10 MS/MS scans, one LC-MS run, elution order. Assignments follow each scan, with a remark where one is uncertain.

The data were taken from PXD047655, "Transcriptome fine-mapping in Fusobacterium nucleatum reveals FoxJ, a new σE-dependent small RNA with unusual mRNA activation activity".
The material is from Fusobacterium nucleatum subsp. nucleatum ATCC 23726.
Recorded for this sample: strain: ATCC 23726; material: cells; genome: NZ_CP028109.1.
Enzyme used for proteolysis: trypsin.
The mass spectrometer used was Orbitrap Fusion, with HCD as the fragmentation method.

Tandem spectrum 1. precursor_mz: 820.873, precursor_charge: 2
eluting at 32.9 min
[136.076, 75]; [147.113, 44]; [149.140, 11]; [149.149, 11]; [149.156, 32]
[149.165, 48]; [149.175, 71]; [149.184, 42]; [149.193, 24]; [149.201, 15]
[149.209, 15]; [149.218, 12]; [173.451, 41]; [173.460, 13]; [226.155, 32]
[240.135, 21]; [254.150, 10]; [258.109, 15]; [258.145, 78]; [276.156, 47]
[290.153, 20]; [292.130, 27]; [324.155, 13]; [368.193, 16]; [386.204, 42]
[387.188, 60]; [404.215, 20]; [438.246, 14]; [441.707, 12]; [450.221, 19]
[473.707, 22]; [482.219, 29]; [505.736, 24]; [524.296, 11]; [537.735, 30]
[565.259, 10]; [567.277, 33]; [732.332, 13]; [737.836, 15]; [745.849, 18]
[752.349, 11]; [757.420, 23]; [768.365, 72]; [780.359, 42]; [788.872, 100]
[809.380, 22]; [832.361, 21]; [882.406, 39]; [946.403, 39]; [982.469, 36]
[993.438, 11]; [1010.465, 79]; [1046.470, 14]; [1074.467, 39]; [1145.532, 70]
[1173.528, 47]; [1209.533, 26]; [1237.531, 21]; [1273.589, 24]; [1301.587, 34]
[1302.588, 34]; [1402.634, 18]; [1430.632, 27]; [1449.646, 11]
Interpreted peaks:
147.113 → y1 +K
276.156 → y2 +E
404.215 → y3 +Q
567.277 → y4 +Y
809.380 → y6 +NQ
832.361 → b6
946.403 → b7 +N
473.707 → b7²⁺
1074.467 → b8 +Q
537.735 → b8²⁺
1237.531 → b9 +Y
258.145 → y2-H2O
386.204 → y3-H2O
387.188 → y3-NH3
254.150 → b2-CH4SO
368.193 → b3-CH4SO
524.296 → b4-CH4SO
768.365 → b6-CH4SO
882.406 → b7-CH4SO
1010.465 → b8-CH4SO
1173.528 → b9-CH4SO
1301.587 → b10-CH4SO
1430.632 → b11-CH4SO
290.153 → a2
1046.470 → a8
1209.533 → a9
788.872 → precursor-CH4SO²⁺
136.076 → Y immonium
1302.588 → b10-CH4SO M+1
Suggested sequence: (+57.02)-M(+15.99)LNREDNQYQEK 55%; alternatively M(+15.99)LNRE(+57.02)DNQYQEK 5%; alternatively M(+15.99)LNRED(+57.02)NQYQEK 5%; alternatively another sequence or form 35%

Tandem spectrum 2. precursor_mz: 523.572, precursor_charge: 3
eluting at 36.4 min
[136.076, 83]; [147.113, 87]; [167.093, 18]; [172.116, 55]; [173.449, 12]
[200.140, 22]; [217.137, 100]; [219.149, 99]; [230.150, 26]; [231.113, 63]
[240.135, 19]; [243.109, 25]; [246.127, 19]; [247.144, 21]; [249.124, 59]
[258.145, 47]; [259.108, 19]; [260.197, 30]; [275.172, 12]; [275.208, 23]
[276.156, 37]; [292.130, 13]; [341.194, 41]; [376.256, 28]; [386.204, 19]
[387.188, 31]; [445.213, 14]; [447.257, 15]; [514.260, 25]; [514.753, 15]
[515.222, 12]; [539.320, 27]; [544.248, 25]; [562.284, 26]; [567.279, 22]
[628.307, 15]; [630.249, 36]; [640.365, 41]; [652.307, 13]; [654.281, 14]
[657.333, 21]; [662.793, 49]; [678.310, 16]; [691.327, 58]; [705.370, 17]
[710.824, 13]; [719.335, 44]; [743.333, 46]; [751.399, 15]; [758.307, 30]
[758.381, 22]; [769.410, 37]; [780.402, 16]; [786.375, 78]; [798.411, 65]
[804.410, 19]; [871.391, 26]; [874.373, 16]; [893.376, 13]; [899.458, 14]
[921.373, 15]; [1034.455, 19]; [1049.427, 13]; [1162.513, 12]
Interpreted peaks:
147.113 → y1 +K
276.156 → y2 +E
567.279 → y4 +YQ
662.793 → y10²⁺
719.335 → y11²⁺ +L
874.373 → b7
258.145 → y2-H2O
386.204 → y3-H2O
387.188 → y3-NH3
678.310 → y5-NH3
654.281 → y10-NH3²⁺
710.824 → y11-NH3²⁺
217.137 → a2
514.260 → int(LN(+0.98)RE)
515.222 → int(REDN)
136.076 → Y immonium
Suggested sequence: MLN(+0.98)REDNQYQEK 85%; alternatively MLNREDN(+0.98)QYQEK 10%
Calculated mass: 1567.6937 Da
Share of listed intensity explained: 31%
Cleavages seen: 6 of 11
Order not shown by the fragments: N3-N7, Y9-Q10

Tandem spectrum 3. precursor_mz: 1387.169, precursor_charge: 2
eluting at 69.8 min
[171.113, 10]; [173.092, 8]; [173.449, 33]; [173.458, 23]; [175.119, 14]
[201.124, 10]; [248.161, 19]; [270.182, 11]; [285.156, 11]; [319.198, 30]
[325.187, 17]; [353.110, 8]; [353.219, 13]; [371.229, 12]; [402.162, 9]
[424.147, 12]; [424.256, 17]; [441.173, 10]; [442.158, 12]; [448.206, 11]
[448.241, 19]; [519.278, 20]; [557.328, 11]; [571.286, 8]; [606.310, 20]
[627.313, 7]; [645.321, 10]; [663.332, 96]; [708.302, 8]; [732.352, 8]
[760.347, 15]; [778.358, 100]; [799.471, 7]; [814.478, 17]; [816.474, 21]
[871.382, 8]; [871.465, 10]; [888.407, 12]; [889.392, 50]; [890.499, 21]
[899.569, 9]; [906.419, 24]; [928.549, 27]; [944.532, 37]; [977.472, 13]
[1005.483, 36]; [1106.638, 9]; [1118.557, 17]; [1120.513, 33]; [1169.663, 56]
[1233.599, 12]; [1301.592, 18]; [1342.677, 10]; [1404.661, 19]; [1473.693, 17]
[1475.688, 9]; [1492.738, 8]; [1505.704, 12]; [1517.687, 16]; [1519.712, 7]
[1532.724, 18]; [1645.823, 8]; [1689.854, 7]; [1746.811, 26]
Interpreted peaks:
248.161 → y2 +TK
319.198 → y3 +A
448.241 → y4 +E
519.278 → y5 +A
606.310 → y6 +S
663.332 → y7 +G
778.358 → y8 +N(+0.98)
906.419 → y9 +Q
1005.483 → y10 +V
1120.513 → y11 +D
1233.599 → y12 +I
1404.661 → y14 +GN
1475.688 → y15 +A
1532.724 → y16 +G
171.113 → b2 +GI
270.182 → b3 +V
371.229 → b4 +T
645.321 → y7-H2O
760.347 → y8-H2O
888.407 → y9-H2O
889.392 → y9-NH3
353.219 → b4-H2O
424.256 → b5-H2O
173.092 → int(TA)
201.124 → int(VT)
285.156 → int(NLG)
402.162 → int(TAND)
Suggested sequence: GIVTANDGQGTNLGAGNIDVQN(+0.98)GSAEATK 99%
Calculated mass: 2772.3162 Da
Share of listed intensity explained: 53%
Cleavages seen: 17 of 28
Order not shown by the fragments: G1-I2, A5-L13, G16-N17, T28-K29

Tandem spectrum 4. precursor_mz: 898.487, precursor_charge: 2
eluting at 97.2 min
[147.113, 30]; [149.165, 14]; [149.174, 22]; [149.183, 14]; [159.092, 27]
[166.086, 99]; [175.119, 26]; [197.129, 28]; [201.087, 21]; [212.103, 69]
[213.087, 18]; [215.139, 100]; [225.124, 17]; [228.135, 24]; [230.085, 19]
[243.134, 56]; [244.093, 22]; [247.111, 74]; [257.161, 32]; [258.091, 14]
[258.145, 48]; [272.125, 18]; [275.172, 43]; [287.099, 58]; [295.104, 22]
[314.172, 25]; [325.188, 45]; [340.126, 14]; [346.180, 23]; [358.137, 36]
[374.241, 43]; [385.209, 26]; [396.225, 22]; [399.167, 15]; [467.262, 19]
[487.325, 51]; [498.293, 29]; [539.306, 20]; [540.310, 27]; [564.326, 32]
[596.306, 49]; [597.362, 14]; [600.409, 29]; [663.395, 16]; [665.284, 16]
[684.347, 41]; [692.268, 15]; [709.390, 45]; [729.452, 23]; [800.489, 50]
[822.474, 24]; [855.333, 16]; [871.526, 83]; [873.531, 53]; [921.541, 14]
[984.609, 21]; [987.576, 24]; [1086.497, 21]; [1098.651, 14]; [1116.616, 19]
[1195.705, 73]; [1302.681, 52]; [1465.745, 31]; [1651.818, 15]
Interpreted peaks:
147.113 → y1 +K
275.172 → y2 +Q
374.241 → y3 +V
487.325 → y4 +L
600.409 → y5 +I
729.452 → y6 +E
800.489 → y7 +A
871.526 → y8 +A
984.609 → y9 +I
1098.651 → y10 +N
1195.705 → y11 +P
243.134 → b2 +EL
314.172 → b3 +A
257.161 → y2-H2O
258.145 → y2-NH3
225.124 → b2-H2O
215.139 → a2
244.093 → int(AN(+0.98)G)
272.125 → int(AAE)
287.099 → int(N(+0.98)GN)
325.188 → int(PNI)
358.137 → int(AN(+0.98)GN)
385.209 → int(IAAE)
396.225 → int(PNIA)
467.262 → int(PNIAA)
596.306 → int(PNIAAE)
Suggested sequence: ELAN(+0.98)GNPNIAAEILVQK via the M+1 peak 85%; alternatively another sequence or form 15%
Calculated mass: 1793.9523 Da
Share of listed intensity explained: 49%
Cleavages seen: 13 of 16
Order not shown by the fragments: E1-L2, N4-N6

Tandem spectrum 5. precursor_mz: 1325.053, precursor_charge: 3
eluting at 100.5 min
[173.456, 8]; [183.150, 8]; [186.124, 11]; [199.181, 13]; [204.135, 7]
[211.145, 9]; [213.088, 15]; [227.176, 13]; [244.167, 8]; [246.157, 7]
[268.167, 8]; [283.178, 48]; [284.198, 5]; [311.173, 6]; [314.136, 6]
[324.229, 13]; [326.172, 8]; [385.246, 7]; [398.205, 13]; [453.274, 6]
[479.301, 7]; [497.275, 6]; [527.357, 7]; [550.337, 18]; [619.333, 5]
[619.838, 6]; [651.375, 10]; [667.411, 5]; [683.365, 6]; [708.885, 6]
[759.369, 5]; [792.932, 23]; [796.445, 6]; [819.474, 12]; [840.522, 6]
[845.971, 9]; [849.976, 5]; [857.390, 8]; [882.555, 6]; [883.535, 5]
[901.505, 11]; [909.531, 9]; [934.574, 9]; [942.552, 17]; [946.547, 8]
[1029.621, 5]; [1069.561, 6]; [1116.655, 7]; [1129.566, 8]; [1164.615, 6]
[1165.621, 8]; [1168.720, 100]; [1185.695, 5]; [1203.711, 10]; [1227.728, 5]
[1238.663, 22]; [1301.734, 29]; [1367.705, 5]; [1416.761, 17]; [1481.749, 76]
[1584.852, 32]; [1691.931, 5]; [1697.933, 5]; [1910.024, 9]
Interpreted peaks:
204.135 → y2 +GK
527.357 → y5 +PII
882.555 → y8 +AQR
1029.621 → y9 +F
1116.655 → y10 +S
1301.734 → y12 +GQ
651.375 → y12²⁺
1416.761 → y13 +N(+0.98)
708.885 → y13²⁺
1584.852 → y15 +PA
792.932 → y15²⁺
1697.933 → y16 +I
1910.024 → y18 +PD
227.176 → b2 +LI
284.198 → b3 +G
385.246 → b4 +T
667.411 → b7 +PGK
934.574 → b10 +PVA
1203.711 → b13 +PAT
186.124 → y2-H2O
1185.695 → b13-H2O
199.181 → a2
268.167 → int(PVA)
283.178 → int(PGK)
314.136 → int(DTP)
324.229 → int(PII)
326.172 → int(PDI)
398.205 → int(PSVN)
479.301 → int(PGKPV)
497.275 → int(PSVNV)
550.337 → int(PGKPVA)
Suggested sequence: LIGTPGKPVAPATPSVNVFDTPDIPAN(+0.98)GQSFAQRPIIGK via the M+1 peak 90%
Calculated mass: 3971.1157 Da
Share of listed intensity explained: 46%
Cleavages seen: 16 of 38
Order not shown by the fragments: P5-K7, P8-A10, P11-T13, P14-T21, P22-D23, P25-A26, G28-Q29, A32-R34, P35-I37, G38-K39

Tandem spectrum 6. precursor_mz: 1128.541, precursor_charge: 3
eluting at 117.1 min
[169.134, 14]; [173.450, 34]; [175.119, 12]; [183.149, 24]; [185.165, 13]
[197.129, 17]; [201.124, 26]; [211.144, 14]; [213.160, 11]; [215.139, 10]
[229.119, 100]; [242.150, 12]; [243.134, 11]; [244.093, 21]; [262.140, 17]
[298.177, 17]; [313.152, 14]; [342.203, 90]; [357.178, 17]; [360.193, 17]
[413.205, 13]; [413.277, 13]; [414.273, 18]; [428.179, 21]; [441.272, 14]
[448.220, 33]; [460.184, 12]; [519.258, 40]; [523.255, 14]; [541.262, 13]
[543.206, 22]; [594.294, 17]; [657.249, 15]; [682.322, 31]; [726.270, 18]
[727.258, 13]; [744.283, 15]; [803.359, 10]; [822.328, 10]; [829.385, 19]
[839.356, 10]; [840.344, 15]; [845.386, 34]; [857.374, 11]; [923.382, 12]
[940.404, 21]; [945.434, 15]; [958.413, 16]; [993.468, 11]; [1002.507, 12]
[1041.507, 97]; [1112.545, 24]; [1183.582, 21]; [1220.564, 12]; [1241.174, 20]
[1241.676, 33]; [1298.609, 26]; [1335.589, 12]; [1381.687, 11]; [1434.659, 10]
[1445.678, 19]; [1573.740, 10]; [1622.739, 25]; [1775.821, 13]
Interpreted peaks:
262.140 → y2 +DK
448.220 → y3 +W
519.258 → y4 +A
682.322 → y5 +Y
845.386 → y6 +Y
1041.507 → y8 +PV
1112.545 → y9 +A
1183.582 → y10 +A
1298.609 → y11 +D
1445.678 → y12 +F
1573.740 → y14 +GA
993.468 → y18²⁺
229.119 → b2 +VE
342.203 → b3 +L
441.272 → b4 +V
201.124 → a2
413.277 → a4
169.134 → int(VP-CO)
183.149 → int(PL-CO)
185.165 → int(LV-CO)
197.129 → int(VP)
211.144 → int(PL)
213.160 → int(LV)
215.139 → int(IT)
243.134 → int(EL)
244.093 → int(N(+0.98)GA)
298.177 → int(PLS)
313.152 → int(PNT)
360.193 → int(PVY)
413.205 → int(PLSN(+0.98))
428.179 → int(PNTD)
523.255 → int(PVYY)
541.262 → int(PLSN(+0.98)GA)
543.206 → int(PNTDD)
594.294 → int(PVYYA)
657.249 → int(PNTDDN)
Suggested sequence: VELVPNTDDNSITPLSN(+0.98)GAFDAAPVYYAWDK 95%
Calculated mass: 3382.5881 Da
Share of listed intensity explained: 67%
Cleavages seen: 15 of 30
Order not shown by the fragments: V1-E2, P5-T13, P14-N17, G18-A19, P24-V25, D30-K31

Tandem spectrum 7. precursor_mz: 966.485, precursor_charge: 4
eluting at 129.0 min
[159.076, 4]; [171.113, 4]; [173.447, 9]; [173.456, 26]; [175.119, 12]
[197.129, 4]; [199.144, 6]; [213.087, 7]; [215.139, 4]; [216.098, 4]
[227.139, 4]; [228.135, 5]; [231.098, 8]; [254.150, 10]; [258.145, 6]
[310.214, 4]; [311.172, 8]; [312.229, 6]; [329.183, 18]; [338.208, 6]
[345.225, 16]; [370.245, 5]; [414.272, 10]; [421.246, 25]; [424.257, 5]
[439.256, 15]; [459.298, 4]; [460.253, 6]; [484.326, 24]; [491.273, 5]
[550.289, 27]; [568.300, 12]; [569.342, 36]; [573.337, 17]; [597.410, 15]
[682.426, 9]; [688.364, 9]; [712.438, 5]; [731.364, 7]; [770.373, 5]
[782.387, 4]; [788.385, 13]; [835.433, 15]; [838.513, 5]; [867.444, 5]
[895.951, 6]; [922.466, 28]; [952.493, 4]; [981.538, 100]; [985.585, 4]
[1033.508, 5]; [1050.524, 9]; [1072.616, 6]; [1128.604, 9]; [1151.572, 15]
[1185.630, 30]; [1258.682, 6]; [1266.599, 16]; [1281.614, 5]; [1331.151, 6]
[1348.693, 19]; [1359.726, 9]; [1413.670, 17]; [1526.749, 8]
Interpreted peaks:
175.119 → y1 +R
345.225 → y3 +AV
460.253 → y4 +D
573.337 → y5 +L
688.364 → y6 +D
835.433 → y7 +F
922.466 → y8 +S
1050.524 → y9 +Q
1151.572 → y10 +T
1266.599 → y11 +D
1413.670 → y12 +F
1526.749 → y13 +L
159.076 → b2 +AS
329.183 → b4 +LG
254.150 → b3-H2O
311.172 → b4-H2O
424.257 → b5-H2O
228.135 → int(GLG)
258.145 → int(SLG)
Suggested sequence: ASLGLGGITSQLVSLH(+57.02)EEGLMDALFDTQSFDLDAVR 30%; alternatively another sequence or form 70%

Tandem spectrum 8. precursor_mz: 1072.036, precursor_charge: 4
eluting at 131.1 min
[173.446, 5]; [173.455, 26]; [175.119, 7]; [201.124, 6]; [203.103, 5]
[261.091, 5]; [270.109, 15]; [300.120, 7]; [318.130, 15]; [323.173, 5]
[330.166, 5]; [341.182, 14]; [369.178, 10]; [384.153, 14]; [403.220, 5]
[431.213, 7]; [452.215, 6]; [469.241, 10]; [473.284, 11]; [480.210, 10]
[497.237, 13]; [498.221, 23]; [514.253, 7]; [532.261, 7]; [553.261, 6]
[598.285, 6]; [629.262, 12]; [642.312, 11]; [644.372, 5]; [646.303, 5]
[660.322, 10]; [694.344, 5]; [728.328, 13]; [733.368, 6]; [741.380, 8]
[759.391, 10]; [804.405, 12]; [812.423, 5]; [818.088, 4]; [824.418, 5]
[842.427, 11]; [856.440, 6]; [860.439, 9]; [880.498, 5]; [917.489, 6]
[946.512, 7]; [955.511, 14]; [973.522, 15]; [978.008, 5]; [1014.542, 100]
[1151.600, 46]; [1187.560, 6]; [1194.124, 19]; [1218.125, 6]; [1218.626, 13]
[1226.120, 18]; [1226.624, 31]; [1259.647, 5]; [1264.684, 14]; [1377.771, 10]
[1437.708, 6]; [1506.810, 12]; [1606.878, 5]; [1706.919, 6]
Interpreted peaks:
175.119 → y1 +R
473.284 → y4 +QGL
733.368 → y6 +ME
804.405 → y7 +A
917.489 → y8 +I
1014.542 → y9 +P
1151.600 → y10 +H
1264.684 → y11 +I
1377.771 → y12 +L
1506.810 → y13 +E
1706.919 → y15 +TV
978.008 → y17²⁺ +TM(+15.99)
1226.120 → y22²⁺
203.103 → b2 +TT
318.130 → b3 +D
431.213 → b4 +I
532.261 → b5 +T
660.322 → b7 +GA
759.391 → b8 +V
860.439 → b9 +T
973.522 → b10 +L
1194.124 → y22-CH4SO²⁺
300.120 → b3-H2O
514.253 → b5-H2O
642.312 → b7-H2O
741.380 → b8-H2O
842.427 → b9-H2O
955.511 → b10-H2O
403.220 → a4
201.124 → int(VT)
261.091 → int(EM)
270.109 → int(PDG)
330.166 → int(TDI)
369.178 → int(PDGV)
384.153 → int(PGDN)
497.237 → int(PGDNI)
498.221 → int(PDGVE)
598.285 → int(PGDNIT)
629.262 → int(PDGVEM)
1226.624 → y22²⁺ M+1
Suggested sequence: TTDITGAVTLPDGVEMVMPGDNITM(+15.99)TVELIHPIAMEQGLR via the M+3 peak 85%; alternatively another sequence or form 15%
Calculated mass: 4281.1041 Da
Share of listed intensity explained: 75%
Cleavages seen: 21 of 39
Order not shown by the fragments: G6-A7, P11-M18, P19-I23, T24-M25, T26-V27, M35-E36, Q37-L39

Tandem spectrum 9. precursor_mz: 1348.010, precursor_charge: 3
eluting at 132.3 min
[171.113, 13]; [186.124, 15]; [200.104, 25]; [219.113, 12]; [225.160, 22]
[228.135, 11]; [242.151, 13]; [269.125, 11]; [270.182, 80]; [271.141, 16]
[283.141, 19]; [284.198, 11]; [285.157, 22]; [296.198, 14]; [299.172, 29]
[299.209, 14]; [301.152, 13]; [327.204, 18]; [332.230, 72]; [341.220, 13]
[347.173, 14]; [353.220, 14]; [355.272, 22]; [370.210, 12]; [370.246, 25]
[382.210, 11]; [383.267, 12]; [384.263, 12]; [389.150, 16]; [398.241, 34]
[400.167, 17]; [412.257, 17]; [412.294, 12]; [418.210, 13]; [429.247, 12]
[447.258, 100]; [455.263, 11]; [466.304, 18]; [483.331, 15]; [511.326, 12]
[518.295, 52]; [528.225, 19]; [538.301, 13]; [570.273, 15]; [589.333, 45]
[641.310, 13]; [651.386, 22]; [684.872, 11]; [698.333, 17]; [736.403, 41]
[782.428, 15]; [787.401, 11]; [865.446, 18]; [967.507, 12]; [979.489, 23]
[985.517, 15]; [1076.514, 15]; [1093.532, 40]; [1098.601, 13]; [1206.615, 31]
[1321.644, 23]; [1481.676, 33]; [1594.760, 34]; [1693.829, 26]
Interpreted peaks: none made
Suggested sequence: unknown

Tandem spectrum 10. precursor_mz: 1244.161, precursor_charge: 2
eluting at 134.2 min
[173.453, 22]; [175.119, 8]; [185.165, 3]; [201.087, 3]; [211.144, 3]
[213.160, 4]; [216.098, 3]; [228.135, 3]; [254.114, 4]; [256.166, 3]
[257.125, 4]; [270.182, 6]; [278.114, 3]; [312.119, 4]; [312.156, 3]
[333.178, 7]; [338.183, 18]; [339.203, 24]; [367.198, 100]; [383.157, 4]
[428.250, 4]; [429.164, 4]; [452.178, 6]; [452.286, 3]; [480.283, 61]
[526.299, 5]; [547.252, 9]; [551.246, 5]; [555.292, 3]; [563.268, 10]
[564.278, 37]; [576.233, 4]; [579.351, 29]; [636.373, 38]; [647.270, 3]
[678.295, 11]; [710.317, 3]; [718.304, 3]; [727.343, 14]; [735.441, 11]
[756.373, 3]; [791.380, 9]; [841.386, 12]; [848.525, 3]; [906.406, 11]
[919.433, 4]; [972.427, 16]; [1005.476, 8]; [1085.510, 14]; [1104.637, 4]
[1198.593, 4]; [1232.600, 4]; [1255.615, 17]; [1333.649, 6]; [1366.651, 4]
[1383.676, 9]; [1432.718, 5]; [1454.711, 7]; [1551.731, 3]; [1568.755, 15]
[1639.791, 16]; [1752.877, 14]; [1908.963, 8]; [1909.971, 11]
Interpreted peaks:
175.119 → y1 +R
338.183 → y2 +Y
564.278 → y4 +PE
727.343 → y5 +Y
841.386 → y6 +N
972.427 → y7 +M
1085.510 → y8 +L
1198.593 → y9 +L
1255.615 → y10 +G
1383.676 → y11 +Q
1454.711 → y12 +A
1568.755 → y13 +N
1639.791 → y14 +A
1752.877 → y15 +I
1908.963 → y17 +GV
254.114 → b3 +VD(-18.01)G
367.198 → b4 +L
480.283 → b5 +L
579.351 → b6 +V
636.373 → b7 +G
735.441 → b8 +V
848.525 → b9 +I
1104.637 → b12 +ANA
547.252 → y4-NH3
710.317 → y5-NH3
1366.651 → y11-NH3
1551.731 → y13-NH3
339.203 → a4
452.286 → a5
185.165 → int(LV-CO)
213.160 → int(LV)
256.166 → int(VGV)
257.125 → int(ANA)
270.182 → int(LVG)
278.114 → int(NY)
1909.971 → y17 M+1
Suggested sequence: VD(-18.01)GLLVGVIANAQGLLMNYPEYR 85%; alternatively another sequence or form 15%
Calculated mass: 2486.2992 Da
Share of listed intensity explained: 77%
Cleavages seen: 19 of 22
Order not shown by the fragments: V1-G3, P20-E21